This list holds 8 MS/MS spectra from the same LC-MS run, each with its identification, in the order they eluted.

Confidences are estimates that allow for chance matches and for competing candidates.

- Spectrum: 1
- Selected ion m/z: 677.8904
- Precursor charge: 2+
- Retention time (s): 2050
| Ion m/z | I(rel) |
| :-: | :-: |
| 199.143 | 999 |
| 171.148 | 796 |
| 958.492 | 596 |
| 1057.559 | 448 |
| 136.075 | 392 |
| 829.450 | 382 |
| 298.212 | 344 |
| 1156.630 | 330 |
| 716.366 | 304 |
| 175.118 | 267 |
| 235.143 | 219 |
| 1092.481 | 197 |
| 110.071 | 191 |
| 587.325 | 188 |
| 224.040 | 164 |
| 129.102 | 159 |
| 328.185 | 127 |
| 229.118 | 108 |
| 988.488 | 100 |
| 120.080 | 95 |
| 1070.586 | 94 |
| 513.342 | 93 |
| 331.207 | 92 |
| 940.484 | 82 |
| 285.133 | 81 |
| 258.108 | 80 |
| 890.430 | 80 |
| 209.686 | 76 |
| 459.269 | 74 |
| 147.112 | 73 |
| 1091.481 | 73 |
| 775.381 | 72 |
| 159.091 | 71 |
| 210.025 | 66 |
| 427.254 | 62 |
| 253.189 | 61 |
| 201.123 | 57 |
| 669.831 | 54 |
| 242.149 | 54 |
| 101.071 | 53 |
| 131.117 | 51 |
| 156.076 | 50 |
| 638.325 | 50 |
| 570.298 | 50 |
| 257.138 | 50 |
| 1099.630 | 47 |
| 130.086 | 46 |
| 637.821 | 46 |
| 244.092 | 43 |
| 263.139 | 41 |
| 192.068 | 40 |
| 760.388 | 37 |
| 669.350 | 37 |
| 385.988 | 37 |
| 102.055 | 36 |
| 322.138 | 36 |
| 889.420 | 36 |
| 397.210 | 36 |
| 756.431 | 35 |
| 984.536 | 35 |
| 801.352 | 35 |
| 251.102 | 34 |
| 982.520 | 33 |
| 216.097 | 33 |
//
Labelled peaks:
imm. Q 101.071
imm. E 102.055
a(2) 171.148
y(1) 175.118
b(2) 199.143
internal-VE-CO 201.123
internal-VE 229.118
internal-EQ 258.108
b(3) 298.212
internal-VVE 328.185
y(3) 331.207
internal-VVVE 427.254
y(4) 459.269
y(5)-NH3 570.298
y(5) 587.325
y(6) 716.366
y(7) 829.450
y(8)-H2O 940.484
y(8) 958.492
y(9) 1057.559
y(10) 1156.630
Best hit: VVVVEIEQQGVR (99%)
Modifications: none | Monoisotopic mass: 1353.7616 Da | Precursor mass error: +3.4 ppm | Stretches of unproven order: G10-V11

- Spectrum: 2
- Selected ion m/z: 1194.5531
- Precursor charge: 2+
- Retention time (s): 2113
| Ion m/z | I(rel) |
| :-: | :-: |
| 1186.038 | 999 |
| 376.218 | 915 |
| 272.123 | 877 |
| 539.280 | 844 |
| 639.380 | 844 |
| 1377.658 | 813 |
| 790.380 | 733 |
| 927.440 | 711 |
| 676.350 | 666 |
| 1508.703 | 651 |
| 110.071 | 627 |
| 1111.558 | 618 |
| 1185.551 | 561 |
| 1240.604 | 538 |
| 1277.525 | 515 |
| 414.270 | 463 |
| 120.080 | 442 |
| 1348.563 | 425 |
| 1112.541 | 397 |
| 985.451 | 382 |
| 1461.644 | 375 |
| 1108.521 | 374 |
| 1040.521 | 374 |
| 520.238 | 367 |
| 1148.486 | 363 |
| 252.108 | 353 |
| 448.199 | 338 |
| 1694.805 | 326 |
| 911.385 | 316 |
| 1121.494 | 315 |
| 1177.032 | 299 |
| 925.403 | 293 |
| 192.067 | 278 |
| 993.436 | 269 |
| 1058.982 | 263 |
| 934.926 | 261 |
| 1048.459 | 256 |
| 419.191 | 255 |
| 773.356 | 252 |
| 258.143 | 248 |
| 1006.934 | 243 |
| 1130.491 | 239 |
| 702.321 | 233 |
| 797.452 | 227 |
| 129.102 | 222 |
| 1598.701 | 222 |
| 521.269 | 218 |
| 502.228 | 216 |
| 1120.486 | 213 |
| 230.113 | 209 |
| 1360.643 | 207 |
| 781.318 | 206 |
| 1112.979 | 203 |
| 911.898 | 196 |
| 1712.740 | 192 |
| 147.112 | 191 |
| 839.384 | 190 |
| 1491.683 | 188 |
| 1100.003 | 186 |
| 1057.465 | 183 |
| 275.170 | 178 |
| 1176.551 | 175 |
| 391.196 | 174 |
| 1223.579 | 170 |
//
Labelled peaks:
imm. H 110.071
imm. F 120.080
y(1)-H2O 129.102
y(1) 147.112
internal-TQ 230.113
internal-HN 252.108
y(2)-NH3 258.143
b(3) 272.123
y(2) 275.170
y(3) 376.218
a(4) 391.196
b(4) 419.191
b(5)-H2O 502.228
b(5) 520.238
y(4)-H2O 521.269
y(4) 539.280
y(6)-NH3 773.356
b(7) 781.318
y(6) 790.380
y(14)-NH3 2+ 839.384
b(16) 2+ 925.403
y(7) 927.440
y(15) 2+ 934.926
y(16) 2+ 985.451
b(17) 2+ 1006.934
y(8) 1040.521
b(18)-H2O 2+ 1048.459
b(18) 2+ 1057.465
y(17) 2+ 1058.982
y(18)-NH3 2+ 1100.003
y(18) 2+ 1108.521
y(9) 1111.558
b(19)-NH3 2+ 1112.979
a(10) 1120.486
b(19) 2+ 1121.494
b(10) 1148.486
precursor-NH3 2+ 1186.038
y(10)-NH3 1223.579
y(10) 1240.604
b(11) 1277.525
b(12) 1348.563
y(11)-NH3 1360.643
y(11) 1377.658
b(13) 1461.644
y(12)-NH3 1491.683
y(12) 1508.703
b(14) 1598.701
y(14) 1694.805
b(15) 1712.740
Best hit: GDVFTC[+71.0371]SVMHEALHNHYTQK (90%)

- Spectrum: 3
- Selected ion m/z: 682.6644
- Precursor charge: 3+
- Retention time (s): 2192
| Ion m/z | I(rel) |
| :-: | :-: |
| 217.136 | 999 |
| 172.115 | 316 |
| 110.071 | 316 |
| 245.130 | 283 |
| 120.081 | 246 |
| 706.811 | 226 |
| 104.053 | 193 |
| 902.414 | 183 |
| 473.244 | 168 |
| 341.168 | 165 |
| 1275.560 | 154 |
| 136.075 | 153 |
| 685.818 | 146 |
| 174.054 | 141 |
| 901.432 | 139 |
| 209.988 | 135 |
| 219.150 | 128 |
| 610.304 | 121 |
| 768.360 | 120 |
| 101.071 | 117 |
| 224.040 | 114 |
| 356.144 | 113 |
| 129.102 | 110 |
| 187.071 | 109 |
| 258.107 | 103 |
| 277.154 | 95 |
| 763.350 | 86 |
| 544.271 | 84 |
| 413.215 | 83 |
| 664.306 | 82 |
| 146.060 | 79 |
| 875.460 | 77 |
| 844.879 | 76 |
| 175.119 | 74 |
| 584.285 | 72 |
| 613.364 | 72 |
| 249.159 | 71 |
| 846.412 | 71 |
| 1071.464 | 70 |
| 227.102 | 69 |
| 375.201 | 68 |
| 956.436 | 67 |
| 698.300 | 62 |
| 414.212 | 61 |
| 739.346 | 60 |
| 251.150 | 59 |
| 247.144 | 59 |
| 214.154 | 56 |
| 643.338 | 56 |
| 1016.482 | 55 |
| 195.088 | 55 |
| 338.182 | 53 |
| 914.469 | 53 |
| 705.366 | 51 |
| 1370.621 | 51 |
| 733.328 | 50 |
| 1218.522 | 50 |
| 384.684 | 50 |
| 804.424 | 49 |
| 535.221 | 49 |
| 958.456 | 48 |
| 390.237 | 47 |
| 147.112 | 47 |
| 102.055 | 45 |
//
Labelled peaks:
imm. E 102.055
imm. M 104.053
imm. H 110.071
imm. F 120.081
y(1)-H2O 129.102
imm. Y 136.075
y(1) 147.112
internal-HG 195.088
a(2) 217.136
b(2) 245.130
internal-IY-CO 249.159
internal-LH 251.150
internal-IY 277.154
y(6) 2+ 341.168
y(7) 2+ 384.684
internal-IIY 390.237
y(3) 413.215
internal-YLH 414.212
internal-PGNHE 535.221
y(5) 584.285
y(6)-NH3 664.306
y(13)-NH3 2+ 698.300
y(13) 2+ 706.811
y(14) 2+ 763.350
y(7) 768.360
y(15) 2+ 844.879
y(16) 2+ 901.432
y(9) 956.436
y(10) 1071.464
y(11) 1218.522
y(12) 1275.560
Best hit: MIIYLHGFDSTSPGNHEK (99%)
Modifications: none | Monoisotopic mass: 2044.9677 Da | Precursor mass error: +1.8 ppm | Stretches of unproven order: M1-I2, S10-T11, G14-N15, H16-E17

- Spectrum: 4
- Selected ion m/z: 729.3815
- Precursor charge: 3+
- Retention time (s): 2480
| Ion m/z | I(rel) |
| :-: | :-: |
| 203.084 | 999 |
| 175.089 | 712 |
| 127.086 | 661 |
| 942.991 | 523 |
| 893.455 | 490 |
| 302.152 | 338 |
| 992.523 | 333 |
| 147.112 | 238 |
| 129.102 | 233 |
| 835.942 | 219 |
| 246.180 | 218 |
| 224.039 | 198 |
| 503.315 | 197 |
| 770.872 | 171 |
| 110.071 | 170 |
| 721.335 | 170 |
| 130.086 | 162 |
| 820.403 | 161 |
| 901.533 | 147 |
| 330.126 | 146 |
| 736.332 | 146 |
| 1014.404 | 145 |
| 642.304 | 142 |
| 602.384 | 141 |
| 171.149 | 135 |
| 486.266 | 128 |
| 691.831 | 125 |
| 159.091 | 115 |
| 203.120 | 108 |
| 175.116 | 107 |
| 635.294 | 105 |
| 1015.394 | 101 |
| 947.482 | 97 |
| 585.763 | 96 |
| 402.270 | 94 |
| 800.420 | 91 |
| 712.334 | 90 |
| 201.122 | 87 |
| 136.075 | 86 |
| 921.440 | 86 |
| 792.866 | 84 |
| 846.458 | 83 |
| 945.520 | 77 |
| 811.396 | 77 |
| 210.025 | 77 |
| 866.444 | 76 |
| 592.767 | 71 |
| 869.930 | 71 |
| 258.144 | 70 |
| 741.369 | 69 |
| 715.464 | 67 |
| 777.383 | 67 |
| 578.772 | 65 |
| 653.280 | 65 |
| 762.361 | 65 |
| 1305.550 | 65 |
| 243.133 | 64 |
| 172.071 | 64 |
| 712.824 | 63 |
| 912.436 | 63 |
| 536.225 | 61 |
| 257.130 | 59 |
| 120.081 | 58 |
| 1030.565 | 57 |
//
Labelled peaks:
imm. H 110.071
imm. F 120.081
y(1)-H2O 129.102
y(1)-NH3 130.086
y(1) 147.112
a(2) 175.089
internal-VT 201.122
b(2) 203.084
internal-EI 243.133
y(2) 246.180
internal-VTG 258.144
b(3) 302.152
y(4) 402.270
y(5) 503.315
b(10) 2+ 578.772
y(6) 602.384
y(7) 715.464
b(13) 2+ 736.332
b(14) 2+ 792.866
y(14) 2+ 800.420
y(15) 2+ 835.942
y(16) 2+ 893.455
y(9) 901.533
b(17)-H2O 2+ 912.436
b(17) 2+ 921.440
y(17) 2+ 942.991
y(18) 2+ 992.523
y(10) 1030.565
Best hit: AMVVDAFREHEGEIVTGVVK (99%)
Modifications: none | Monoisotopic mass: 2185.1201 Da | Precursor mass error: +1.2 ppm | Stretches of unproven order: A1-M2, F7-H10, G12-E13

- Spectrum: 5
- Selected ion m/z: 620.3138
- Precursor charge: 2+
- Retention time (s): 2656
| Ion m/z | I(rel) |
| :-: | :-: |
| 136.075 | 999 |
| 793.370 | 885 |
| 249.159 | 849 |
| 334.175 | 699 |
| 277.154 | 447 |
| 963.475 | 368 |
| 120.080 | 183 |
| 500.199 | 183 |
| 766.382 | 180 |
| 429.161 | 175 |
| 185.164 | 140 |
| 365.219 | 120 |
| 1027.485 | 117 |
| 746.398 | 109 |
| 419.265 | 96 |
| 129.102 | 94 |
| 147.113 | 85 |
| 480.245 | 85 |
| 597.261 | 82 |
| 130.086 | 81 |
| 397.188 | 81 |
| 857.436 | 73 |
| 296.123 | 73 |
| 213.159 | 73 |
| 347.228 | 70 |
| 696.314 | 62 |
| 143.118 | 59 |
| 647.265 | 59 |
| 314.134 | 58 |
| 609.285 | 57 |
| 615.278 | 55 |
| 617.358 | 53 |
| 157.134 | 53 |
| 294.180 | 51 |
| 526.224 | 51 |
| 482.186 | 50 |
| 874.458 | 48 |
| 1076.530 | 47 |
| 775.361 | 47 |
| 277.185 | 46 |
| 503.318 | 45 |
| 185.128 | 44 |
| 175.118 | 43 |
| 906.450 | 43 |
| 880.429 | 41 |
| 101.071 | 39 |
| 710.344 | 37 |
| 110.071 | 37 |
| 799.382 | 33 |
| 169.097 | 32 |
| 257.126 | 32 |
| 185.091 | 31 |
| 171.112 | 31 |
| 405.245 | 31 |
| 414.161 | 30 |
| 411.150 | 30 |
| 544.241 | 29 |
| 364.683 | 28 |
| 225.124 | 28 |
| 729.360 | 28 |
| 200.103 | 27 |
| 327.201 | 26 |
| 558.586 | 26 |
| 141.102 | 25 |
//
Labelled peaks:
imm. F 120.080
y(1)-H2O 129.102
y(1)-NH3 130.086
imm. Y 136.075
internal-LG-CO 143.118
y(1) 147.113
internal-LG 171.112
internal-PS 185.091
a(2) 249.159
b(2) 277.154
y(2) 294.180
internal-PSE-H2O 296.123
internal-PSE 314.134
b(3) 334.175
y(3) 365.219
y(7) 2+ 397.188
internal-PSED 429.161
y(4) 480.245
internal-PSEDA 500.199
y(5) 609.285
internal-PSEDAF 647.265
y(6) 696.314
y(7)-H2O 775.361
y(7) 793.370
y(8) 906.450
y(9) 963.475
Best hit: YLGLPSEDAFK (99%)
Modifications: none | Monoisotopic mass: 1238.6183 Da | Precursor mass error: -4.2 ppm | Stretches of unproven order: Y1-L2

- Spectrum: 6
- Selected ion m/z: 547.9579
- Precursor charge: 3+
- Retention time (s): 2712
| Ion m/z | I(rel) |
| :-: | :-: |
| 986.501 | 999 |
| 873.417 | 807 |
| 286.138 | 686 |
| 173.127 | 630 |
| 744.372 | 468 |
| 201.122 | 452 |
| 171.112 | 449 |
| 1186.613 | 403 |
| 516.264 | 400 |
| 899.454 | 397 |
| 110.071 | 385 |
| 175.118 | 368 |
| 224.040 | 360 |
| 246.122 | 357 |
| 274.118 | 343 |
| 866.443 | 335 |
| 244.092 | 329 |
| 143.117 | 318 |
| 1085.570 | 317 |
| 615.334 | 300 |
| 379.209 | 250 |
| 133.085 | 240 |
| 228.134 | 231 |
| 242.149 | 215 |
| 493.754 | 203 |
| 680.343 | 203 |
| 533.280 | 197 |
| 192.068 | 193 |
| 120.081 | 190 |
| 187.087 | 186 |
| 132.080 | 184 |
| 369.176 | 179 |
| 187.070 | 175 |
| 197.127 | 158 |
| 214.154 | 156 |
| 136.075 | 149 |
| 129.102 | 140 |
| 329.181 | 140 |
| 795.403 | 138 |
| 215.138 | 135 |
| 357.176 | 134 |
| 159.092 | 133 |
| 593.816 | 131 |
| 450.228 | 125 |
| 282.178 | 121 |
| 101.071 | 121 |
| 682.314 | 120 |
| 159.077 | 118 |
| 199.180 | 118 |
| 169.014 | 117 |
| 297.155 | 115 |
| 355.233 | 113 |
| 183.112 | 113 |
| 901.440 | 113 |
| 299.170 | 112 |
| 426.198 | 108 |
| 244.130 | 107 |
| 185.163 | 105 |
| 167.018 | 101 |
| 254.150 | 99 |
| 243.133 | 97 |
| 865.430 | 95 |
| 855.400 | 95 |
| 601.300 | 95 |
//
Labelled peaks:
imm. H 110.071
imm. F 120.081
a(2) 143.117
internal-DA-CO 159.077
b(2) 171.112
internal-VT-CO 173.127
y(1) 175.118
internal-VT-H2O 183.112
internal-DA 187.070
internal-VT 201.122
internal-IE-CO 215.138
internal-IE 243.133
internal-GDA 244.092
b(3) 286.138
a(4) 329.181
b(4) 357.176
y(3) 379.209
y(8) 2+ 493.754
y(4) 516.264
y(10) 2+ 593.816
y(5) 615.334
y(6) 744.372
y(7)-H2O 855.400
y(7) 873.417
y(8) 986.501
y(9) 1085.570
y(10) 1186.613
Best hit: LGDAVTVIEEVHGFR (99%)
Modifications: none | Monoisotopic mass: 1640.8522 Da | Precursor mass error: -0.2 ppm | Stretches of unproven order: L1-G2, G13-F14

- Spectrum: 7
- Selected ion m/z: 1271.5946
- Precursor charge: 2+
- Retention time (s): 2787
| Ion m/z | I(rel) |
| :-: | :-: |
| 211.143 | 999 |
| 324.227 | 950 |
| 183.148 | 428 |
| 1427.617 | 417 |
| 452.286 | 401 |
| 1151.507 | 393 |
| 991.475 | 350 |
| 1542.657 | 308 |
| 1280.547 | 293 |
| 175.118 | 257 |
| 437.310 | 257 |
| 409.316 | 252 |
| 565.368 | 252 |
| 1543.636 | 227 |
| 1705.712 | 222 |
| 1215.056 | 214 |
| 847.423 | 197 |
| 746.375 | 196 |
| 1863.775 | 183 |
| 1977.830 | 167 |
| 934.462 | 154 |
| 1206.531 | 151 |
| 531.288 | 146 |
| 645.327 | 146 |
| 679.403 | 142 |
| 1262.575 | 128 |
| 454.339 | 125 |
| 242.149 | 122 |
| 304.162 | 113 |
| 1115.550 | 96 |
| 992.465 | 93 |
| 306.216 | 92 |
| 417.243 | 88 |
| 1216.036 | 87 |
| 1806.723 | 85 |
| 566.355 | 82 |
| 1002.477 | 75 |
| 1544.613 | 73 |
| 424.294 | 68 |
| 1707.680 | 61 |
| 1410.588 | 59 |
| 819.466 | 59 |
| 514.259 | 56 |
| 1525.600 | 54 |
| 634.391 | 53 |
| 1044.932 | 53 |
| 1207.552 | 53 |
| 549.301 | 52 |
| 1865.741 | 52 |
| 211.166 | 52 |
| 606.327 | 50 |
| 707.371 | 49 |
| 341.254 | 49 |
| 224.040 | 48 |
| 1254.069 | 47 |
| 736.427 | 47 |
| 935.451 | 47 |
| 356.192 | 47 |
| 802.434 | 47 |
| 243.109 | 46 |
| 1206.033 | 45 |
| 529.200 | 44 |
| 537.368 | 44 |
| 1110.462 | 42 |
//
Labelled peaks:
y(1) 175.118
a(2) 183.148
b(2) 211.143
internal-LQ 242.149
internal-QN 243.109
y(2) 304.162
b(3)-H2O 306.216
b(3) 324.227
internal-LQN 356.192
a(4) 409.316
b(4) 437.310
internal-PLLQ 452.286
b(5) 565.368
b(6) 679.403
b(7) 736.427
b(8)-H2O 819.466
y(18)-NH3 2+ 1044.932
y(10) 1151.507
y(21)-H2O 2+ 1206.033
y(21)-NH3 2+ 1206.531
y(21) 2+ 1215.056
precursor-H2O 2+ 1262.575
y(11) 1280.547
y(12)-NH3 1410.588
y(12) 1427.617
y(13)-NH3 1525.600
y(13) 1542.657
y(14) 1705.712
y(16) 1863.775
y(17) 1977.830
Best hit: IPLLQNGTYDFEC[+71.0371]GSTTNNVER (90%)

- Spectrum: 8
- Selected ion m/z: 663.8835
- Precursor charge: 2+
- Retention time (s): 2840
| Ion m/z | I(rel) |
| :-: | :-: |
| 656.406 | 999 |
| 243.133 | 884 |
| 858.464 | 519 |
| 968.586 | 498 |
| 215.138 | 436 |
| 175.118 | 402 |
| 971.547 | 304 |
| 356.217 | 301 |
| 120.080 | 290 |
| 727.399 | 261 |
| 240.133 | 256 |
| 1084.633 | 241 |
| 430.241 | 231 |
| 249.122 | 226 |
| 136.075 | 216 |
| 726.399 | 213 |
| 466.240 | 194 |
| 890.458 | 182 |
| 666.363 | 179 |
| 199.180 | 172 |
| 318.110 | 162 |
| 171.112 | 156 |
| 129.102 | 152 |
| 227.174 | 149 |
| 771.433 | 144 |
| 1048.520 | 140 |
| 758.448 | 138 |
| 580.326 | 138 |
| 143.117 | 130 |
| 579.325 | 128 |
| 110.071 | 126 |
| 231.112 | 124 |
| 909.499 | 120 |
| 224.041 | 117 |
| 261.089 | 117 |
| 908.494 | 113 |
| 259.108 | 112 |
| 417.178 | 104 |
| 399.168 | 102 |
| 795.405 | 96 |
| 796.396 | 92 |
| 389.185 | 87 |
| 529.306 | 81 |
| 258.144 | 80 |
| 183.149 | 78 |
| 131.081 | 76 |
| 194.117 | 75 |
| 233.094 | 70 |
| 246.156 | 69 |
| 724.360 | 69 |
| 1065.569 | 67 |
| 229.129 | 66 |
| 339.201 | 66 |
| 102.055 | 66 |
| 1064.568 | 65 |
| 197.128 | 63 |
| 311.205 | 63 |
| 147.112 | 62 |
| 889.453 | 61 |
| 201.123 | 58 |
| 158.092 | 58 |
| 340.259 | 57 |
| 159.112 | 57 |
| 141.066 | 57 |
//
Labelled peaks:
imm. E 102.055
y(1)-NH3 158.092
y(1) 175.118
a(2) 215.138
y(2)-NH3 229.129
b(2) 243.133
y(2) 246.156
b(3) 356.217
y(6) 656.406
y(7) 771.433
y(8) 858.464
y(9) 971.547
y(10) 1084.633
Best hit: LELLSDPVTLAR (99%)
Modifications: none | Monoisotopic mass: 1325.7555 Da | Precursor mass error: -2.3 ppm | Stretches of unproven order: L1-E2, P7-L10

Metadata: Proteolytic enzyme: trypsin. Mass spectrometer: Q Exactive HF.